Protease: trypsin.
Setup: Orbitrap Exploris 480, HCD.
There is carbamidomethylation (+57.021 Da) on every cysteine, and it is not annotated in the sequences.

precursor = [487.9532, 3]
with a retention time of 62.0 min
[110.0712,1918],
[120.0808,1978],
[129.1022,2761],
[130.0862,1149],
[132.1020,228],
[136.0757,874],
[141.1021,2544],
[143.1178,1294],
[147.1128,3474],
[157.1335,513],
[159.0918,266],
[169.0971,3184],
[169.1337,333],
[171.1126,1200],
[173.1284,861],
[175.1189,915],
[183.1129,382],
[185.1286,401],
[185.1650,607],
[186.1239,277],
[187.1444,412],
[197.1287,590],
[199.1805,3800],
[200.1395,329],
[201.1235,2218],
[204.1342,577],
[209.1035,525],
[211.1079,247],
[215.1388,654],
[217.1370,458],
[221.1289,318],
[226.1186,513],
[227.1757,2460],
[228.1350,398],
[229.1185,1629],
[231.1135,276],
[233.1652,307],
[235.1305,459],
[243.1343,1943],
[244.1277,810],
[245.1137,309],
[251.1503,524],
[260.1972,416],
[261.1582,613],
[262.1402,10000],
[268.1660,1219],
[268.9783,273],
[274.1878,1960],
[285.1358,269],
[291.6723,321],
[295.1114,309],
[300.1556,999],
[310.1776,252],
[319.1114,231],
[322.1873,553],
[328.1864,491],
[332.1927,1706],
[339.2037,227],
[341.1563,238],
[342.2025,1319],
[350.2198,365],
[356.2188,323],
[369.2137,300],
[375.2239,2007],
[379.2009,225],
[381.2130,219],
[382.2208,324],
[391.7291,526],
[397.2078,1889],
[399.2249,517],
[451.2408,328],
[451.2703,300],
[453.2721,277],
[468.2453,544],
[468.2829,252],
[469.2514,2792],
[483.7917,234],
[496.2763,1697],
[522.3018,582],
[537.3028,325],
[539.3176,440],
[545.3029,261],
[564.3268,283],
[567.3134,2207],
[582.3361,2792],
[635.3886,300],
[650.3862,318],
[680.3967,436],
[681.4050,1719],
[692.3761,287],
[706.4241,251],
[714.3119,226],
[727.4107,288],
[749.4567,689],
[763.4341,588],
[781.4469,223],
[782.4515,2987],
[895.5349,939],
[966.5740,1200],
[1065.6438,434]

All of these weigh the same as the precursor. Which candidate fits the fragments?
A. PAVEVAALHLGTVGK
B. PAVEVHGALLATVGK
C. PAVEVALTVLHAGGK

The answer is PAVEVALTVLHAGGK, option C. Matching the b and y ions to the spectrum gives 11 for A, 9 for B and 22 for C.

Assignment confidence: very high
Fragment ions: 110.0712 H immonium | 129.1022 y1-H2O | 130.0862 y1-NH3 | 141.1021 a2 | 147.1128 y1 | 169.0971 b2 | 186.1239 y2-H2O | 204.1342 y2 | 235.1305 y5++ | 244.1277 y3-NH3 | 261.1582 y3 | 268.1660 b3 | 291.6723 y6++ | 300.1556 int(AVE) | 310.1776 int(VEV-H2O) | 322.1873 int(LHA) | 328.1864 int(VEV) | 332.1927 y4 | 350.2198 int(VLH) | 369.2137 a4 | 379.2009 b4-H2O | 391.7291 y8++ | 397.2078 b4 | 399.2249 int(AVEV) | 468.2829 a5 | 469.2514 y5 | 483.7917 y10++ | 496.2763 b5 | 539.3176 a6 | 567.3134 b6 | 582.3361 y6 | 680.3967 b7 | 681.4050 y7 | 763.4341 b8-H2O | 781.4469 b8 | 782.4515 y8 | 895.5349 y9 | 966.5740 y10 | 1065.6438 y11